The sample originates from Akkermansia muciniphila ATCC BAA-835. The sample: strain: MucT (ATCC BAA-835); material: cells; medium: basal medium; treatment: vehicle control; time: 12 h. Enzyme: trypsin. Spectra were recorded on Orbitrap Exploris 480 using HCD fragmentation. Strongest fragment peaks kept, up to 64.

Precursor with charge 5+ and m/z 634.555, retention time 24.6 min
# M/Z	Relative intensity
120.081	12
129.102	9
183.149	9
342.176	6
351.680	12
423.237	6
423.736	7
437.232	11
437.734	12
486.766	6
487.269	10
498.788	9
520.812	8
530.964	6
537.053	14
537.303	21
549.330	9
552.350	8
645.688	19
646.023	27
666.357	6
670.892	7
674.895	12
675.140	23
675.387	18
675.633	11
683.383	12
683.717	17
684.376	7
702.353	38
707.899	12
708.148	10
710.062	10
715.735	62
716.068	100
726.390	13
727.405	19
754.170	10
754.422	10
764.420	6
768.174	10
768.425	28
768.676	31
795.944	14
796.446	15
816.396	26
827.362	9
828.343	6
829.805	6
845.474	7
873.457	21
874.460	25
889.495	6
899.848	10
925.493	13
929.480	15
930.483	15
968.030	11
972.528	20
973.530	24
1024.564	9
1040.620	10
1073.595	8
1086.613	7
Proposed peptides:
  VGNAMPLKNVPLGTSVHNIEIRPGSGGKVAR (90%)
Theoretical neutral mass: 3167.7350 Da
Explained intensity: 35%
Bond coverage: 8 of 30
Measured neutral mass: 3167.739 Da
Annotation: a2 (129.102), b4 (342.176), y15 3+ (530.964), y11 2+ (549.330), internal PLKNV (552.350), y19 3+ (645.688), y19 3+ isotope (646.023), y20 3+ (683.383), y20 3+ isotope (683.717), y21 3+ (715.735), y21 3+ isotope (716.068), y15 2+ (795.944), y15 2+ isotope (796.446), y16 2+ (845.474), b9 (925.493), y19 2+ (968.030), b10 (1024.564)
Probably mixed in: VGRIDGQFVINPTNSQR [z=3] - y6 (702.353), b7 (726.390), y7 (816.396), b8 (873.457), y8 (929.480), b9 (972.528)